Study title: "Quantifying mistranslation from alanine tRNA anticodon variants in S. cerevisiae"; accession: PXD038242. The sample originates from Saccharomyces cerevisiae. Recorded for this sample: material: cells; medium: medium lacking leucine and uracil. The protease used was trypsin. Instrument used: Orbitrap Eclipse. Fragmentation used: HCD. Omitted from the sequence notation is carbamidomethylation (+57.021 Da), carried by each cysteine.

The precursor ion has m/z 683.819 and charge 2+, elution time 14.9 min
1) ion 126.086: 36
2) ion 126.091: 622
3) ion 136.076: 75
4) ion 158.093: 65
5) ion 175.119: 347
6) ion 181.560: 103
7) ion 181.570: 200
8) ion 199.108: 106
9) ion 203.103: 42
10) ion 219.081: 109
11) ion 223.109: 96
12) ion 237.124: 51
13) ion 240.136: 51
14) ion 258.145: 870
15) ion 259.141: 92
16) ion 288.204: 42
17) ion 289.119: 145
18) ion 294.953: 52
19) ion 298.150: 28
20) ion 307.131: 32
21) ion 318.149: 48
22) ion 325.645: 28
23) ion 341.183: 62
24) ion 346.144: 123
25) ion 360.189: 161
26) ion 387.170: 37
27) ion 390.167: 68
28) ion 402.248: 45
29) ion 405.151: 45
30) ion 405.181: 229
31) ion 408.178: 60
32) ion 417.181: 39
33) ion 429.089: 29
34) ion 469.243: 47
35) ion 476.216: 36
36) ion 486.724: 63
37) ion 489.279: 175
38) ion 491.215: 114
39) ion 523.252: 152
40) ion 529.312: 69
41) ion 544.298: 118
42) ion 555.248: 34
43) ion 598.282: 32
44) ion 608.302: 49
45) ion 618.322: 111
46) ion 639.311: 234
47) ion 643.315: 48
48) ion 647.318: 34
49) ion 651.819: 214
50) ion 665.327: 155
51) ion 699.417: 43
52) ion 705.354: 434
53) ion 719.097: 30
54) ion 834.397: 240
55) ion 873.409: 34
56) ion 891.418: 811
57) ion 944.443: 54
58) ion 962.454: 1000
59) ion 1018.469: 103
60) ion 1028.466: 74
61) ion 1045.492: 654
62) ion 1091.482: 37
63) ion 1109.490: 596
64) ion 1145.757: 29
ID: SK[+42.0106]M[+15.9949]AGESESNLR 0.99
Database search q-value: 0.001
From protein: Cell division control protein 48 (CDC48, P25694)
Taxon: Saccharomyces cerevisiae
Cleavage: one end was not made by the enzyme
Order not shown by the fragments: S1-K2
Fragment assignments:
1) ion 126.086: 36 <?>
2) ion 126.091: 622 <immonium K(ac)-NH3>
3) ion 136.076: 75 <?>
4) ion 158.093: 65 <y1-NH3>
5) ion 175.119: 347 <y1>
6) ion 181.560: 103 <?>
7) ion 181.570: 200 <?>
8) ion 199.108: 106 <?>
9) ion 203.103: 42 <?>
10) ion 219.081: 109 <internal-M[+15.9949]A>
11) ion 223.109: 96 <?>
12) ion 237.124: 51 <?>
13) ion 240.136: 51 <b2-H2O>
14) ion 258.145: 870 <b2>
15) ion 259.141: 92 <?>
16) ion 288.204: 42 <y2>
17) ion 289.119: 145 <?>
18) ion 294.953: 52 <?>
19) ion 298.150: 28 <?>
20) ion 307.131: 32 <?>
21) ion 318.149: 48 <internal-K[+42.0106]M[+15.9949]>
22) ion 325.645: 28 <?>
23) ion 341.183: 62 <b3-CH4SO>
24) ion 346.144: 123 <?>
25) ion 360.189: 161 <?>
26) ion 387.170: 37 <b3-H2O>
27) ion 390.167: 68 <?>
28) ion 402.248: 45 <y3>
29) ion 405.151: 45 <?>
30) ion 405.181: 229 <b3>
31) ion 408.178: 60 <?>
32) ion 417.181: 39 <?>
33) ion 429.089: 29 <?>
34) ion 469.243: 47 <b5-CH4SO>
35) ion 476.216: 36 <b4>
36) ion 486.724: 63 <?>
37) ion 489.279: 175 <y4>
38) ion 491.215: 114 <?>
39) ion 523.252: 152 <y10-CH4SO^2>
40) ion 529.312: 69 <?>
41) ion 544.298: 118 <?>
42) ion 555.248: 34 <y10^2>
43) ion 598.282: 32 <b6-CH4SO>
44) ion 608.302: 49 <?>
45) ion 618.322: 111 <y5>
46) ion 639.311: 234 <?>
47) ion 643.315: 48 <?>
48) ion 647.318: 34 <?>
49) ion 651.819: 214 <precursor-CH4SO^2>
50) ion 665.327: 155 <?>
51) ion 699.417: 43 <?>
52) ion 705.354: 434 <y6>
53) ion 719.097: 30 <?>
54) ion 834.397: 240 <y7>
55) ion 873.409: 34 <y8-H2O>
56) ion 891.418: 811 <y8>
57) ion 944.443: 54 <y9-H2O>
58) ion 962.454: 1000 <y9>
59) ion 1018.469: 103 <?>
60) ion 1028.466: 74 <?>
61) ion 1045.492: 654 <y10-CH4SO>
62) ion 1091.482: 37 <y10-H2O>
63) ion 1109.490: 596 <y10>
64) ion 1145.757: 29 <?>